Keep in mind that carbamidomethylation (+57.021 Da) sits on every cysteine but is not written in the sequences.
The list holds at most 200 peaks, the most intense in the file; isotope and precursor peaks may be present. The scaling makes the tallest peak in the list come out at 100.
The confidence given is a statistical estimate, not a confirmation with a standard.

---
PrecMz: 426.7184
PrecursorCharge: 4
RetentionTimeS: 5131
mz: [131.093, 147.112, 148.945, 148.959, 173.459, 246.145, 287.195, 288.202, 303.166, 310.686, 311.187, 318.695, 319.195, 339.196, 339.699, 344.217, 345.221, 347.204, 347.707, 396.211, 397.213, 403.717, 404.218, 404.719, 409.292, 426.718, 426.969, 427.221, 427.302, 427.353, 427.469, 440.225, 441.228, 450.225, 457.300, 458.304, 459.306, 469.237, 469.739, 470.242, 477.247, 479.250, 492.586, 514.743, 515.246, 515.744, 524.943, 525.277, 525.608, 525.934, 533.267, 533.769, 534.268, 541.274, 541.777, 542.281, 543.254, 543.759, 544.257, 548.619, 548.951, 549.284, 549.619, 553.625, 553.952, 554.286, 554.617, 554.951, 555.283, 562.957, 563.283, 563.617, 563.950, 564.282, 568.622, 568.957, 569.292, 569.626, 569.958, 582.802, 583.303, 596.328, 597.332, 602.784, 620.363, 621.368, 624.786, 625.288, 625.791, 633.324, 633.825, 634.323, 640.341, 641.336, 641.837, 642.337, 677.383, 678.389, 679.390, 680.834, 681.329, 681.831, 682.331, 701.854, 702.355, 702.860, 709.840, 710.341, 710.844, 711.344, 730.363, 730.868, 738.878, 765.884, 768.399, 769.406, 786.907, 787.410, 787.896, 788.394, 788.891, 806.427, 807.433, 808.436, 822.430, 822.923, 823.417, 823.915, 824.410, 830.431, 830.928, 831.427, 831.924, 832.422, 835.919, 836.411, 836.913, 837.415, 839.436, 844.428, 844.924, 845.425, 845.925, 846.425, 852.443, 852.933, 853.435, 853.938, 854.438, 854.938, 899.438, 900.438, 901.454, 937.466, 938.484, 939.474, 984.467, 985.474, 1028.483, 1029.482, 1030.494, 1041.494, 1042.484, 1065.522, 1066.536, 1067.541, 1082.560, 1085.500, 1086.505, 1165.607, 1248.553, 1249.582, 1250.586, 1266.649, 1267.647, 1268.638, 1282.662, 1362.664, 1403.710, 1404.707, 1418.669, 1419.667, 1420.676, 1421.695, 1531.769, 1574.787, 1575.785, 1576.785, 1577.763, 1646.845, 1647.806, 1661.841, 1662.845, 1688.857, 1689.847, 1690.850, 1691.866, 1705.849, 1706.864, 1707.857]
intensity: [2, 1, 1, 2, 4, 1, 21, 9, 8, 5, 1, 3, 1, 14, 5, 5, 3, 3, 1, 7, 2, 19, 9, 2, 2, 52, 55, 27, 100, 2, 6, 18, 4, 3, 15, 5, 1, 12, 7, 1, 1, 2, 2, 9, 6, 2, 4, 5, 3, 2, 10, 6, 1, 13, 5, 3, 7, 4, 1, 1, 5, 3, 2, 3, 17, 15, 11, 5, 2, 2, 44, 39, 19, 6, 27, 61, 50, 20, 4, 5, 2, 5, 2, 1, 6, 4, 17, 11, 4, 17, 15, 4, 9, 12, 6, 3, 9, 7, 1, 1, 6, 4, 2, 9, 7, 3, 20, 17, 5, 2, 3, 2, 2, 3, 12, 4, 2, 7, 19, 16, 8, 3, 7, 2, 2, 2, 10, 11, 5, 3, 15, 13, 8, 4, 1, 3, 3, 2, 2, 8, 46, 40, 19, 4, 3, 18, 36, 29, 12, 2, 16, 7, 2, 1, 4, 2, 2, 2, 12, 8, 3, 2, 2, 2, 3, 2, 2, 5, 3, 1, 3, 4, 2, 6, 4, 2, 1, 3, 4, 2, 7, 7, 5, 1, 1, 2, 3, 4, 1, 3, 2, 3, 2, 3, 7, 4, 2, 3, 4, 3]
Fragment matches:
mz,ion
131.09,z1
147.11,y1
246.15,c2
287.20,z2
288.20,z2+1
303.17,c3
310.69,z5(2+)
311.19,z5(2+)+i
339.20,z6(2+)
339.70,z6(2+)+i
344.22,z3
345.22,z3+1
403.72,z7(2+)
404.22,z7(2+)+i
404.72,z7(2+)+2i
426.72,precursor(4+)
426.97,precursor(4+)+i
427.22,precursor(4+)+2i
427.47,precursor(4+)+3i
440.23,c4
441.23,c4+i
450.23,c8(2+)
457.30,z4
458.30,z4+1
459.31,z4+1+i
469.24,z8(2+)
469.74,z8(2+)+i
470.24,z8(2+)+2i
514.74,c9(2+)
515.25,c9(2+)+i
515.74,c9(2+)+2i
524.94,z14(3+)
525.28,z14(3+)+i
525.61,z14(3+)+2i
533.27,z9(2+)
533.77,z9(2+)+i
534.27,z9(2+)+2i
541.27,c5
542.28,c5+i
543.25,c10(2+)
543.76,c10(2+)+i
544.26,c10(2+)+2i
568.62,precursor(3+)
582.80,z10(2+)
583.30,z10(2+)+i
620.36,z5
621.37,z5+1
624.79,c11(2+)
625.29,c11(2+)+i
625.79,c11(2+)+2i
633.32,z11(2+)
633.83,z11(2+)+i
634.32,z11(2+)+2i
640.34,c6
677.38,z6
678.39,z6+1
679.39,z6+1+i
681.33,c12(2+)
681.83,c12(2+)+i
682.33,c12(2+)+2i
701.85,z12(2+)
702.36,z12(2+)+i
702.86,z12(2+)+2i
709.84,c13(2+)
710.34,c13(2+)+i
710.84,c13(2+)+2i
711.34,c13(2+)+3i
730.36,z13(2+)
730.87,z13(2+)+i
768.40,c7
769.41,c7+i
786.91,z14(2+)
787.90,c14(2+)
788.39,c14(2+)+i
788.89,c14(2+)+2i
806.43,z7
807.43,z7+1
808.44,z7+1+i
899.44,c8
900.44,c8+i
937.47,z8
1028.48,c9
1029.48,c9+i
1030.49,c9+2i
1065.52,z9
1066.54,z9+1
1067.54,z9+1+i
1085.50,c10
1086.51,c10+i
1165.61,z10+1
1266.65,z11+1
1267.65,z11+1+i
1403.71,z12+1
1404.71,z12+1+i
1418.67,c13
1419.67,c13+i
1420.68,c13+2i
1574.79,c14
Putative IDs:
- DLGHTVQMEGYLGRK | 99%
Mods: none
Calculated mass: 1702.8461 Da
Precursor mass error: -0.9 ppm
Backbone bonds with an ion: 14 of 14
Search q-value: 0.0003
Protein's organism: Mus musculus
Neutral mass: 1702.844 Da
Residues whose order the peaks leave open: none

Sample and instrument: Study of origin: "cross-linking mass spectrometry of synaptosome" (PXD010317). The specimen is from Mus musculus. Experimental condition: run type: fraction series; strain: C57BL/6; material: hippocampus; extract: synaptosome fraction; treatment: DSSO cross-linking; fraction: SCX fraction 17. Enzyme used for proteolysis: trypsin. The spectra come from LTQ Orbitrap Elite, and fragmentation was by ETD.